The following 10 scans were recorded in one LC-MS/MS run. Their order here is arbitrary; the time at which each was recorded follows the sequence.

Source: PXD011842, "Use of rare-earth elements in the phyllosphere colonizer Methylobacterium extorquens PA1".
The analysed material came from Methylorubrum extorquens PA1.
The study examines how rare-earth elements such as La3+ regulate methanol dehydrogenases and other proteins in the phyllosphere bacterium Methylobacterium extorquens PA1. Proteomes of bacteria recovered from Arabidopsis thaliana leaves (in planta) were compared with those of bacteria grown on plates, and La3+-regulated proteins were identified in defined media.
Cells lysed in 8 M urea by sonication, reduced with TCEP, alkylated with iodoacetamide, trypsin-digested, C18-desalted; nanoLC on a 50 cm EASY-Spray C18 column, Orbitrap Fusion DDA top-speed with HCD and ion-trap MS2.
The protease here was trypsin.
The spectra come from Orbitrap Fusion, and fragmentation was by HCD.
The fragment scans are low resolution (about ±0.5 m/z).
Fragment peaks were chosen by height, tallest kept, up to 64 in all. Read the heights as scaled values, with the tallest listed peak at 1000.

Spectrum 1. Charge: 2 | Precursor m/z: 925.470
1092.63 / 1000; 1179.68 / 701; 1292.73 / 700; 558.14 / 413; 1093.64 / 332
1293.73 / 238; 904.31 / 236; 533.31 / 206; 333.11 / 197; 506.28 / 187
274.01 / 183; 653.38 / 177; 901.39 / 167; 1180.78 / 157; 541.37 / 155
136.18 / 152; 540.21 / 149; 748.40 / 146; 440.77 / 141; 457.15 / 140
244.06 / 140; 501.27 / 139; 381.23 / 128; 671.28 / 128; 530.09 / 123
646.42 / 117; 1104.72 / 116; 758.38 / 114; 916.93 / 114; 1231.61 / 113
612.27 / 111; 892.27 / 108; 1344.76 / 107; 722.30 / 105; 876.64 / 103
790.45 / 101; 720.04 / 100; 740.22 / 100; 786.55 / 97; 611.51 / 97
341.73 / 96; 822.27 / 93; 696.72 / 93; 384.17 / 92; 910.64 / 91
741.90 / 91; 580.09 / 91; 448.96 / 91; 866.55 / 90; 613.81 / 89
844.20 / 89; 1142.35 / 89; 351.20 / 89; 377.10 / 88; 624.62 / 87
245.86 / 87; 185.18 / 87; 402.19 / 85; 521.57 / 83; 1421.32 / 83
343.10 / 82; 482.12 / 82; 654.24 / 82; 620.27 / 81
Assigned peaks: y3 +TGR (333.11); y5 +SI (533.31); y6 +L (646.42); y8 +GY (866.55); y10 +PE (1092.63); y11 +S (1179.68); y12 +L (1292.73); b3 +TGD (274.01); b4 +Q (402.19); b6 +GV (558.14); b7 +L (671.28); b8 +S (758.38); b4-H2O (384.17); b6-H2O (540.21); b6-NH3 (541.37); b7-H2O (653.38); b8-H2O (740.22); a6 (530.09); Imm-Y (136.18); y10 iso1 (1093.64); y11 iso1 (1180.78); y12 iso1 (1293.73)
Potential peptides:
1. TGDQGVLSPEGYLSITGR (99%)
Recorded at 75.9 min

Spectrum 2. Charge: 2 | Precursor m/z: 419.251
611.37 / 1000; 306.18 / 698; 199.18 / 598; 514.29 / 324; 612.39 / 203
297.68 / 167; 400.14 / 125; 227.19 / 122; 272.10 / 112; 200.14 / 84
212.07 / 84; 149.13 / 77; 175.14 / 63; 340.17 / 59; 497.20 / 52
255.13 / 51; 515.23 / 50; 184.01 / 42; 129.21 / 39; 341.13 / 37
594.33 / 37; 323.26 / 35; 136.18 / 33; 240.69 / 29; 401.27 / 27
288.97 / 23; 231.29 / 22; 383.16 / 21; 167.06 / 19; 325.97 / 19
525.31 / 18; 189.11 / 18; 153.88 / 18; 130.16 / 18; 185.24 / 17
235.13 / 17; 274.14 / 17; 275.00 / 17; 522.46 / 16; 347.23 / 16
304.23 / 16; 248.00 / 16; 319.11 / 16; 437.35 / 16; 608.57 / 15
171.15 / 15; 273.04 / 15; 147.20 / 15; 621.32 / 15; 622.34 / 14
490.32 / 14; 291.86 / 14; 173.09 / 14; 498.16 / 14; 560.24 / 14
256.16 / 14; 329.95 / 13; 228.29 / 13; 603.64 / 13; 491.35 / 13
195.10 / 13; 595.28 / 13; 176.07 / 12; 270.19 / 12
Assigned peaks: y1 +R (175.14); y2 +P (272.10); y3 +Q (400.14); y4 +N (514.29); y5 +P (611.37); b2 +LL (227.19); y2-NH3 (255.13); y3-NH3 (383.16); y4-NH3 (497.20); y5-NH3 (594.33); a2 (199.18); y5(2+) or b3-H2O (306.18); y3 iso1 (401.27); y4-NH3 iso1 (498.16); y4 iso1 (515.23); y5-NH3 iso1 (595.28); y5 iso1 (612.39)
Potential peptides:
1. LLPNQPR (99%)
Recorded at 23.2 min

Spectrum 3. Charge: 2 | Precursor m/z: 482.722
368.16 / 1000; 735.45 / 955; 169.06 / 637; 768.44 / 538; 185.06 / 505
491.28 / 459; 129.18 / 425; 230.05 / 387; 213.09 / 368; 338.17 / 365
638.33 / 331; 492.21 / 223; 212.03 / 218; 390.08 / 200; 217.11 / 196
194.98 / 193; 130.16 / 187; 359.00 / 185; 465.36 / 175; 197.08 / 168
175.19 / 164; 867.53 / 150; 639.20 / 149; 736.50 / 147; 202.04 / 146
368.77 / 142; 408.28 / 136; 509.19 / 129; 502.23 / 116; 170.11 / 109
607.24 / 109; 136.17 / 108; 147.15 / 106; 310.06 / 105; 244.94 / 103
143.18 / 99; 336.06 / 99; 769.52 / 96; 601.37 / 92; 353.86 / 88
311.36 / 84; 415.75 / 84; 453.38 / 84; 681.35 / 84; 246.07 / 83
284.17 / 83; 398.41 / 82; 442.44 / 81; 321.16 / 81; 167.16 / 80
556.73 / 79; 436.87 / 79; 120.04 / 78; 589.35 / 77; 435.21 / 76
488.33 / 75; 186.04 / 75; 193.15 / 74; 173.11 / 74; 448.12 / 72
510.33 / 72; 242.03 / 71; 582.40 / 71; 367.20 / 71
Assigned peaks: y1 +K (147.15); y4 +GGE (390.08); y5 +T (491.28); y6 +F (638.33); y7 +P (735.45); y7(2+) (368.16); b2 +DN (230.05); y1-H2O (129.18); b2-H2O (212.03); b2-NH3 (213.09); b3-NH3 (310.06); a2 (202.04); Imm-F (120.04); y6 iso1 (639.20); y7 iso1 (736.50)
Potential peptides:
1. DNPFTGGEK (99%)
Recorded at 29.6 min

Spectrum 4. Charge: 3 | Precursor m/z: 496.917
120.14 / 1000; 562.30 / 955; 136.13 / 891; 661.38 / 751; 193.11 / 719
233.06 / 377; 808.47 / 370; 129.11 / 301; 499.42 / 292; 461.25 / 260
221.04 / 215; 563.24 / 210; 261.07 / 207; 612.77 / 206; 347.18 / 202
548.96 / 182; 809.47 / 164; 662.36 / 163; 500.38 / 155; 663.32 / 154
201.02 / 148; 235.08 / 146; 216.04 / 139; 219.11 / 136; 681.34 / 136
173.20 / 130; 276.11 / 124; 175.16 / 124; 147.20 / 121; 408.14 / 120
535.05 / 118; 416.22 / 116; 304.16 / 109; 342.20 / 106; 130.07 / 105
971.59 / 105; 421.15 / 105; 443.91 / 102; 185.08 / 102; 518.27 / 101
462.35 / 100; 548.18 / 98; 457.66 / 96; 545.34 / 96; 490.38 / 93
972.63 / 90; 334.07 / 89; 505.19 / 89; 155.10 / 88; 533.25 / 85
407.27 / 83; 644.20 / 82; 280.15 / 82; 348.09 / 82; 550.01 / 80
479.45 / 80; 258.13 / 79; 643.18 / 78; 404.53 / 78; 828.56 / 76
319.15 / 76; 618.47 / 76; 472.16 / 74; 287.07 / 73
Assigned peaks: y1 +K (147.20); y2 +E (276.11); y3 +A (347.18); y4 +N (461.25); y5 +T (562.30); y6 +V (661.38); y7 +F (808.47); y7(2+) (404.53); y8 +Y (971.59); y9(2+) +P (535.05); b2 +GY (221.04); b4 +LS (421.15); b5 +P (518.27); b6 +Y (681.34); b7 +F (828.56); y1-H2O (129.11); y2-H2O (258.13); a2 (193.11); Imm-F (120.14); Imm-Y (136.13); y4 iso1 (462.35); y5 iso1 (563.24); y6 iso1 (662.36); y7 iso1 (809.47)
Potential peptides:
1. GYLSPYFVTNAEK (99%)
Recorded at 64.8 min

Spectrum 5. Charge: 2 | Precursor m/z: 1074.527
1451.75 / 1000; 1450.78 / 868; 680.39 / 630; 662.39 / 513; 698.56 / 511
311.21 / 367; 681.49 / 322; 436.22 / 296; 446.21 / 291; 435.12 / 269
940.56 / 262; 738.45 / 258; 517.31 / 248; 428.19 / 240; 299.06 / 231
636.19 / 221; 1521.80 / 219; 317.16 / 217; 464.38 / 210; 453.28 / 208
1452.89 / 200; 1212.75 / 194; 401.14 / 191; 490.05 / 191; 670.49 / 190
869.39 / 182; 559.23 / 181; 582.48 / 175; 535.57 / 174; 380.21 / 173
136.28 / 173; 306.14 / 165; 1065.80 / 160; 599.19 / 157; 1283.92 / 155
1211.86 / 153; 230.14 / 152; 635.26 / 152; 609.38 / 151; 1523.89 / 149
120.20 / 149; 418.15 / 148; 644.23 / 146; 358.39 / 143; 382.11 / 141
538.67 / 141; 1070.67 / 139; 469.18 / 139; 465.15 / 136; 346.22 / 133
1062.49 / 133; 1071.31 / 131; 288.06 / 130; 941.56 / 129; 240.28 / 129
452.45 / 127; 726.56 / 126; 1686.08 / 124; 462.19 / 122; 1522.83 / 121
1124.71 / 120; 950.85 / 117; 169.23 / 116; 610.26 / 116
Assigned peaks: y6 (738.45); y7 +M (869.39); y8 +A (940.56); y10 +AI (1124.71); y14 (1450.78); y15 +A (1521.80); b4 (317.16); b5 +F (464.38); b7 +YA (698.56); b5-H2O (446.21); b6-H2O (609.38); b7-H2O (680.39); a5 (436.22); precursor-H2O(2+) (1065.80); Imm-F (120.20); Imm-Y (136.28); b7-H2O iso1 (681.49); y8 iso1 (941.56); y15 iso1 (1522.83)
Potential peptides:
1. TGSAFYAPAASAIAMAESYLR (99%)
Recorded at 106.8 min

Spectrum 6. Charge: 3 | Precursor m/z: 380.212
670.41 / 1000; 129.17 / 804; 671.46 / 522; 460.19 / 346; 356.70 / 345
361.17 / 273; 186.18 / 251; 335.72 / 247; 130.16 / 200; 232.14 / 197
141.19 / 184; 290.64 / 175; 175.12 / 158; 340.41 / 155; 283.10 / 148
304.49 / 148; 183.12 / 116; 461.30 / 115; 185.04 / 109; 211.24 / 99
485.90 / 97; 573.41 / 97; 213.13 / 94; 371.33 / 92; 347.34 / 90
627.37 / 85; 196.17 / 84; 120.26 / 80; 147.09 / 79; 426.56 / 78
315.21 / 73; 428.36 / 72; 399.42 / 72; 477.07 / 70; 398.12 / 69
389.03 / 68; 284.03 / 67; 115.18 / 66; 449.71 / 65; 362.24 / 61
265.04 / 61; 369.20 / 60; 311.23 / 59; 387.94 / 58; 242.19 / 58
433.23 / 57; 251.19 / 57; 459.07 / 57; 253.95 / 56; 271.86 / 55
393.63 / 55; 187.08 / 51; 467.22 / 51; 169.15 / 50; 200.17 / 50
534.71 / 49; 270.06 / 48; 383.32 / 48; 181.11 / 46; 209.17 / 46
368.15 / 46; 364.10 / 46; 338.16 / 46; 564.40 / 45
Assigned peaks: y1 +R (175.12); y2 +G (232.14); y3 +E (361.17); y4 +V (460.19); y5 +L (573.41); y6 +P (670.41); y6(2+) (335.72); y8(2+) +GK (428.36); y9(2+) +D (485.90); y10(3+) +P (356.70); b2 +AP (169.15); b7(2+) (340.41); a2 (141.19); y3 iso1 (362.24); y4 iso1 (461.30); y6 iso1 (671.46)
Potential peptides:
1. APDGKPLVEGR (99%)
Recorded at 17.3 min

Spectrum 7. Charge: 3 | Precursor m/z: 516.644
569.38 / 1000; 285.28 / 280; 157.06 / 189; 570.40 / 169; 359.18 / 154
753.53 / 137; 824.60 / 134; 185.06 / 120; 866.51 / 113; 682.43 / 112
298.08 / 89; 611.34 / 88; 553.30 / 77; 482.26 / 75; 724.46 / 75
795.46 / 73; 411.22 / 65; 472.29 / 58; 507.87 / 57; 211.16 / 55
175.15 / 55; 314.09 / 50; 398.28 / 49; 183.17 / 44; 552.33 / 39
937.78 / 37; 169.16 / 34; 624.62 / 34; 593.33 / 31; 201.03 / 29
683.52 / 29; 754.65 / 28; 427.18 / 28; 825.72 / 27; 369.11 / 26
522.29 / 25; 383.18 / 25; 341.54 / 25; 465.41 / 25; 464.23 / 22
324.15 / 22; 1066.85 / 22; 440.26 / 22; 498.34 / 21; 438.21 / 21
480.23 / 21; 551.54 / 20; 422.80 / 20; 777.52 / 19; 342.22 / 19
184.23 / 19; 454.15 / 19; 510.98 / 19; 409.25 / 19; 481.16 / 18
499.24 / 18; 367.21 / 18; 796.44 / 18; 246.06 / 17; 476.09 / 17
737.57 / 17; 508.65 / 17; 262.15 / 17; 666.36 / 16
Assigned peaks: y1 +R (175.15); y3 +LA (359.18); y4 +I (472.29); y5 +P (569.38); y5(2+) (285.28); y6 +L (682.43); y7 +A (753.53); y8 +A (824.60); b2 +AL (185.06); b3 +E (314.09); b4 +P (411.22); b5 +A (482.26); b6 +E (611.34); b7 +I (724.46); b8 +A (795.46); b8(2+) (398.28); b9 +A (866.51); y5-NH3 (552.33); b5-H2O (464.23); b6-H2O (593.33); a2 or y1-H2O (157.06); y5 iso1 (570.40); y6 iso1 (683.52); y7 iso1 (754.65); b8 iso1 (796.44); y8 iso1 (825.72)
Potential peptides:
1. ALEPAEIAALPILAR (99%)
Recorded at 90.8 min

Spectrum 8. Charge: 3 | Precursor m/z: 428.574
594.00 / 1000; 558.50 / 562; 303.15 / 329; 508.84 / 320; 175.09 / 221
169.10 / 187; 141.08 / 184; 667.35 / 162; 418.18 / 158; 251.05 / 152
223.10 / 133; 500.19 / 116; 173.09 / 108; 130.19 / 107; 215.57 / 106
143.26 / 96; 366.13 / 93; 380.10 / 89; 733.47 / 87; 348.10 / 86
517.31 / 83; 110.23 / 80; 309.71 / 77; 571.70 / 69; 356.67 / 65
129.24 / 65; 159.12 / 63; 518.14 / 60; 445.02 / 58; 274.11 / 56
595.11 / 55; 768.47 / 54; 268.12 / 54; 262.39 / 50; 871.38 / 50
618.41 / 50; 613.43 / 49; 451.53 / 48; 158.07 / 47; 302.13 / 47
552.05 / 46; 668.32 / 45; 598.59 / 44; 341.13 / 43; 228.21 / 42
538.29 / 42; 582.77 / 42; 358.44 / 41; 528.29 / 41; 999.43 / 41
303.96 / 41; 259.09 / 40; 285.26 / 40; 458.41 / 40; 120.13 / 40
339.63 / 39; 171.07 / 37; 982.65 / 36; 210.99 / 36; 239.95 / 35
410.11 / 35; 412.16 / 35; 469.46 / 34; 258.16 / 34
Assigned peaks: y1 +R (175.09); y2 +V (274.11); y3(2+) +R (215.57); y6(2+) +TID (380.10); y7(2+) +E (445.02); y8(2+) +Q (508.84); y9(2+) +V (558.50); y10(2+) +A (594.00); b2 +PA (169.10); b3 +V (268.12); y1-NH3 (158.07); y4-NH3 (528.29); a2 (141.08); y8-H2O(2+) or y8-NH3(2+) (500.19)
Potential peptides:
1. PAVQETIDRVR (99%)
Recorded at 29.7 min

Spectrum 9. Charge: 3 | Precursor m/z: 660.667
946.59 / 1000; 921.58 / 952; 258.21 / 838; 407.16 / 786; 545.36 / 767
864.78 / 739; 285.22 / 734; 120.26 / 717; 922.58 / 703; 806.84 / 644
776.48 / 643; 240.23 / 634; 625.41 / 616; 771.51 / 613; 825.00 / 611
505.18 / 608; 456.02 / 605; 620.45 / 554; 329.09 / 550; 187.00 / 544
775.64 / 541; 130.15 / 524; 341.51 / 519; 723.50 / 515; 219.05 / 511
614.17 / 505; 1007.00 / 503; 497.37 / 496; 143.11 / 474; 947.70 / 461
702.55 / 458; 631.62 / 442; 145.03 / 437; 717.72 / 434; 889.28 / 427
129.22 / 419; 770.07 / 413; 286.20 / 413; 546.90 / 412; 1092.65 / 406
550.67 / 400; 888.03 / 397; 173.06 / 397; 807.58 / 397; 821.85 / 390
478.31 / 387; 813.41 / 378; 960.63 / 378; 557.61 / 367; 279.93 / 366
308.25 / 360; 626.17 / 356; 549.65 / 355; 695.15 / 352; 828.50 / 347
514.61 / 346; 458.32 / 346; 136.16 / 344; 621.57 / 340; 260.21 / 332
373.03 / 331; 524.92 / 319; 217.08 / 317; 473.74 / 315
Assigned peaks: y2 +LK (260.21); y4 +AF (478.31); y6 +AA (620.45); y9 +DGE (921.58); b2 +HF (285.22); b4 +VI (497.37); b8 (946.59); y1-H2O (129.22); Imm-F (120.26); Imm-Y (136.16); y9 iso1 (922.58); b8 iso1 (947.70)
Potential peptides:
1. HFVIYDNGLDGEAAAFLK (99%)
Recorded at 80.0 min

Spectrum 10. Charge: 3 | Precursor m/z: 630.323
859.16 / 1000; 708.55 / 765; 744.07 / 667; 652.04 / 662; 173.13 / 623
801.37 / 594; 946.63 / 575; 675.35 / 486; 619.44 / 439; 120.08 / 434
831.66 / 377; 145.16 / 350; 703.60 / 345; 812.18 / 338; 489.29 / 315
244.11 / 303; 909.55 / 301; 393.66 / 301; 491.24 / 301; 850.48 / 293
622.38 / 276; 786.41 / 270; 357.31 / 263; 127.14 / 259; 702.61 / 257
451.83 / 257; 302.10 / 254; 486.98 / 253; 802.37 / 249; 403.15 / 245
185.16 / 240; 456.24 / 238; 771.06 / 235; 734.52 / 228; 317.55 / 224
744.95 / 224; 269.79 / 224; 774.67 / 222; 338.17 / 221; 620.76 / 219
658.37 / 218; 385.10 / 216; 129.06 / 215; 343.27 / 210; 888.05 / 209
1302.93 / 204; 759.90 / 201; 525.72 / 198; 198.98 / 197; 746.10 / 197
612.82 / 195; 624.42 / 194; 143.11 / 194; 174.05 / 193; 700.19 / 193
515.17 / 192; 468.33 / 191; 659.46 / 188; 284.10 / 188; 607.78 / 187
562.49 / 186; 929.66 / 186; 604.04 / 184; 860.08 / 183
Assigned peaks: y4 (491.24); y5 +A (562.49); y6 +L (675.35); y7 +V (774.67); y8 +G (831.66); y9 +D (946.63); y12(2+) +NEI (652.04); y13(2+) +I (708.55); y14(2+) +A (744.07); y15(2+) +D (801.37); y16(2+) +D (859.16); y17(2+) +T (909.55); b2 +AT (173.13); b4 +DD (403.15); b12(2+) (607.78); y1-H2O (129.06); y6-NH3 (658.37); b4-H2O (385.10); b5-H2O (456.24); b15-H2O(2+) (734.52); a2 (145.16); b14(2+) or y13-NH3(2+) (700.19); precursor-H2O(3+) (624.42)
Potential peptides:
1. ATDDAINEIDGVLASKEK (99%)
Recorded at 65.2 min